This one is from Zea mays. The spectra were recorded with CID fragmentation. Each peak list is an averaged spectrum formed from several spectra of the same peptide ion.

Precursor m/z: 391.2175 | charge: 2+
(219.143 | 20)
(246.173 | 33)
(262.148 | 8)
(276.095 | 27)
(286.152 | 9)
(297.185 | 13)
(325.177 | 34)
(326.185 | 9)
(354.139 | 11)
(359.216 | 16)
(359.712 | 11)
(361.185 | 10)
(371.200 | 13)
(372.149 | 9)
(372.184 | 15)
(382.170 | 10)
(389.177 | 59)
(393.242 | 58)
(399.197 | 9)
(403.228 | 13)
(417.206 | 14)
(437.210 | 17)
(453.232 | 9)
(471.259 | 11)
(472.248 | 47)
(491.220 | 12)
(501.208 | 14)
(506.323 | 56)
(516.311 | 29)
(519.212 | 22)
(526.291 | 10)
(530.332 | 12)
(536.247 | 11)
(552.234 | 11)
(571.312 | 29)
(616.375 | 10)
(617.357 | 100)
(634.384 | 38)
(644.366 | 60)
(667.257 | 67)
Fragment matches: [(246.173, "y2"), (393.242, "y3"), (389.177, "b4"), (536.247, "b5"), (361.185, "a4")]
Potential peptides:
  VSAMFVK: 90%
Modifications: none; Formula: C36H60N8O9S; Monoisotopic mass: 780.4204 Da